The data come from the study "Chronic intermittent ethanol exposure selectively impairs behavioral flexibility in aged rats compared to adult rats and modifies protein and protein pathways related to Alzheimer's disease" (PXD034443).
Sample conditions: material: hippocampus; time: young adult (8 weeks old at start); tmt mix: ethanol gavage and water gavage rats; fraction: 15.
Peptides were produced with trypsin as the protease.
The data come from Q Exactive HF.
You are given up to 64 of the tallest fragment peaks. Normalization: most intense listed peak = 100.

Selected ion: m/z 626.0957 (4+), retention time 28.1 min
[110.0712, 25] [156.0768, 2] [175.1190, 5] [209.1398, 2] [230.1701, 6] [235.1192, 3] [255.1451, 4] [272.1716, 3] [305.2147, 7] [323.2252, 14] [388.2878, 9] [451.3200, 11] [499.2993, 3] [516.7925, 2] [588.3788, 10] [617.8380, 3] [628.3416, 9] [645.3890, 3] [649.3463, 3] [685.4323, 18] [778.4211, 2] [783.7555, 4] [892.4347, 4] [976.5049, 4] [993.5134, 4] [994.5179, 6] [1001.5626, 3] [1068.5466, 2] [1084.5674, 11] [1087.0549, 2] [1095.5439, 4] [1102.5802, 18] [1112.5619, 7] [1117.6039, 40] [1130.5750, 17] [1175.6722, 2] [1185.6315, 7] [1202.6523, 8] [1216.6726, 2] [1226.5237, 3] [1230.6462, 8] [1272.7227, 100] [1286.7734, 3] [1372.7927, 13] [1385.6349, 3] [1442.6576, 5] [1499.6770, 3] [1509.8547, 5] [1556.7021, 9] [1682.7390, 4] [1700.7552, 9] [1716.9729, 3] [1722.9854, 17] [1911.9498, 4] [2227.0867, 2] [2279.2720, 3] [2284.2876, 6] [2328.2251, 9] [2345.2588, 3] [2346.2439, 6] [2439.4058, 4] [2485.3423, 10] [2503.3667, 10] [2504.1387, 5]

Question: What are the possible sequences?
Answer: ETDK(tmtpro)TNHVPK(tmtpro)DEAGVPR (confidence 0.99)

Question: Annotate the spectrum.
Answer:
imm. H	110.0712
y1	175.1190
y2-NH3	255.1451
y2	272.1716
cleaved tag	305.2147
y5	499.2993
y6	628.3416
int(PK(tmtpro)D)	645.3890
b4	778.4211
b6	993.5134
a7	1102.5802
b7-H2O	1112.5619
b7	1130.5750
y8	1175.6722
y9	1272.7227